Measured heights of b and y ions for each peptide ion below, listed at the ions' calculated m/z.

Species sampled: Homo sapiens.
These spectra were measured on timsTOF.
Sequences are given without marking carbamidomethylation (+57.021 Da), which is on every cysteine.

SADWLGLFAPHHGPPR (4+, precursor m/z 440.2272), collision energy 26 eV
[399.212,1.000] "y7^2"
[350.686,0.605] "y6^2"
[369.224,0.538] "y3"
[426.246,0.517] "y4"
[868.454,0.503] "y8"
[630.288,0.361] "b6"
[563.305,0.292] "y5"
[797.417,0.259] "y7"

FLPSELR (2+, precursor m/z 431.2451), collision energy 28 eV
[601.330,1.000] "y5"
[445.245,0.122] "b4"
[504.278,0.114] "y4"
[714.414,0.112] "y6"
[288.203,0.105] "y2"
[417.246,0.036] "y3"

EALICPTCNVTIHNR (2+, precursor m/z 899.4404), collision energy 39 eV
[289.162,1.000] "y2"
[314.171,0.917] "b3"
[201.087,0.812] "b2"
[587.286,0.694] "b5"
[1372.660,0.604] "b12"
[427.255,0.417] "b4"
[640.353,0.403] "y5"
[1211.595,0.396] "y10"
[1371.626,0.389] "y11"
[853.464,0.382] "y7"
[1059.460,0.333] "b9"
[426.221,0.222] "y3"
[539.305,0.188] "y4"

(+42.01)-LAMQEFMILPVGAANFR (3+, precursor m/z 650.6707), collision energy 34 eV
[831.447,1.000] "y8"
[762.349,0.604] "b6"
[635.326,0.519] "y6"
[416.227,0.377] "y8^2"
[367.701,0.296] "y7^2"
[615.281,0.219] "b5"
[1057.615,0.196] "y10"
[472.769,0.181] "y9^2"
[486.238,0.177] "b4"
[507.267,0.161] "y4"
[893.390,0.096] "b7"
[358.180,0.090] "b3"
[734.394,0.073] "y7"
[1006.474,0.071] "b8"
[578.305,0.067] "y5"
[944.531,0.052] "y9"

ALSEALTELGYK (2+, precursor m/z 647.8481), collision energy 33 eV
[710.372,1.000] "y6"
[1023.536,0.920] "y9"
[823.456,0.535] "y7"
[367.198,0.491] "y3"
[585.324,0.482] "b6"
[401.203,0.473] "b4"
[1110.568,0.473] "y10"
[310.176,0.434] "y2"
[894.493,0.425] "y8"
[609.324,0.354] "y5"
[472.240,0.296] "b5"
[480.282,0.288] "y4"
[985.520,0.288] "b10"
[272.160,0.221] "b3"
[1223.652,0.190] "y11"

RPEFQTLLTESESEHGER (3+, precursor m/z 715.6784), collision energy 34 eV
[716.359,1.000] "b12^2"
[714.317,0.848] "y6"
[498.242,0.792] "y4"
[994.963,0.747] "y17^2"
[543.801,0.680] "b9^2"
[1160.481,0.646] "y10"
[985.958,0.405] "b17^2"
[436.735,0.354] "b7^2"
[1273.566,0.281] "y11"
[843.359,0.270] "y7"
[627.284,0.253] "y5"
[872.462,0.253] "b7"
[759.378,0.247] "b6"
[658.331,0.219] "b5"
[985.547,0.191] "b8"
[1086.594,0.185] "b9"
[361.183,0.163] "y3"
[930.391,0.157] "y8"

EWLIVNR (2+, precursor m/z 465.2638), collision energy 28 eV
[501.314,1.000] "y4"
[388.230,0.380] "y3"
[614.398,0.373] "y5"
[289.162,0.317] "y2"
[755.409,0.189] "b6"
[316.129,0.149] "b2"
[800.478,0.141] "y6"

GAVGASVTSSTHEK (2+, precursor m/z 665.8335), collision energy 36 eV
[1103.533,1.000] "y11"
[443.225,0.950] "b6"
[601.294,0.706] "y5"
[888.442,0.697] "y8"
[356.193,0.681] "b5"
[514.262,0.647] "y4"
[789.374,0.588] "y7"
[975.474,0.521] "y9"
[688.326,0.487] "y6"
[1046.511,0.412] "y10"

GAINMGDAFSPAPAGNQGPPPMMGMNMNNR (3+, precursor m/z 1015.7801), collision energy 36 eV
[1084.976,1.000] "y21^2"
[1132.509,0.974] "b12"
[787.838,0.730] "y14^2"
[723.809,0.690] "y13^2"
[487.233,0.659] "b5"
[695.298,0.637] "y12^2"
[836.350,0.602] "y7"
[534.245,0.566] "y4"
[967.391,0.544] "y8"
[992.934,0.544] "y19^2"
[1446.611,0.526] "y13"
[957.416,0.504] "y18^2"
[1041.460,0.500] "y20^2"
[544.255,0.487] "b6"
[730.319,0.456] "b8"
[289.162,0.451] "y2"
[598.246,0.416] "y10^2"
[877.387,0.407] "b9"
[646.772,0.398] "y11^2"
[1158.511,0.394] "y22^2"
[844.860,0.341] "y15^2"
[403.205,0.332] "y3"
[1194.029,0.332] "y23^2"
[356.193,0.305] "b4"
[1229.562,0.296] "b13"
[1300.599,0.279] "b14"
[1195.484,0.274] "y10"
[1345.574,0.257] "y26^2"
[659.282,0.243] "b7"
[1280.053,0.239] "y25^2"
[648.288,0.230] "y5"
[873.371,0.226] "y16^2"
[242.150,0.221] "b3"
[1098.431,0.221] "y9"
[1389.589,0.212] "y12"
[1061.472,0.195] "b11"
[964.419,0.164] "b10"
[1251.543,0.164] "y24^2"
[1471.663,0.164] "b16"
[779.329,0.159] "y6"
[1292.537,0.155] "y11"
[1402.595,0.119] "y27^2"